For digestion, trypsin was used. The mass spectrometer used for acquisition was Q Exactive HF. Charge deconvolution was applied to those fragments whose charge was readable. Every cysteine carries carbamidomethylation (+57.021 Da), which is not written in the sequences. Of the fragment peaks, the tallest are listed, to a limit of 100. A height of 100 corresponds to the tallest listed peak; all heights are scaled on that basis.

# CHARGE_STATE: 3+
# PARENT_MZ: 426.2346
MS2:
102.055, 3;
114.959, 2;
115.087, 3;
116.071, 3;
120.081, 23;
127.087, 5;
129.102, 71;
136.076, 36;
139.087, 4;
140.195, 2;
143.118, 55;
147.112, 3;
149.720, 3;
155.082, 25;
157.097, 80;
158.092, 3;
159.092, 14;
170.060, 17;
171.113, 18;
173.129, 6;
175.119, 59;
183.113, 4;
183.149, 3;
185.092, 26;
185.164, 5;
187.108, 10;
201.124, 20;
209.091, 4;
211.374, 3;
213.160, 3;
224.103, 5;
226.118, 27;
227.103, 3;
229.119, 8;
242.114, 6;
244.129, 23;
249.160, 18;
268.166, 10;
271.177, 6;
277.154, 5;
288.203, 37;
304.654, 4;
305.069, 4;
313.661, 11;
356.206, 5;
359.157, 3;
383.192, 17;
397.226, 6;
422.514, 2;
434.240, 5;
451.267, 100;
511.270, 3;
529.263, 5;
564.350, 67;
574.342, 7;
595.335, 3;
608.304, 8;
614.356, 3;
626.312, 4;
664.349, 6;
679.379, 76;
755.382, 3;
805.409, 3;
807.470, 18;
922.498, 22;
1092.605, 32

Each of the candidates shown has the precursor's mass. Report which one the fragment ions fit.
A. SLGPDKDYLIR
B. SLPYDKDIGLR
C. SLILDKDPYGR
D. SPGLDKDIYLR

(D)

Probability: 0.99
Peak assignments: 175.119 y1; 288.203 y2; 451.267 y3; 564.350 y4; 679.379 y5; 807.470 y6; 922.498 y7; 1092.605 y9; 595.335 y10²⁺; 397.226 y10³⁺; 185.092 b2; 242.114 b3; 158.092 y1-NH3; 271.177 y2-NH3; 434.240 y3-NH3; 224.103 b3-H2O; 157.097 a2; 127.087 internal PG-CO; 143.118 internal GL-CO; 155.082 internal PG; 171.113 internal GL; 201.124 internal LD-CO; 229.119 internal LD; 244.129 internal DK; 249.160 internal IY-CO; 268.166 internal PGL; 277.154 internal IY; 359.157 internal DKD; 383.192 internal PGLD; 626.312 internal PGLDKD; 136.076 Imm-Y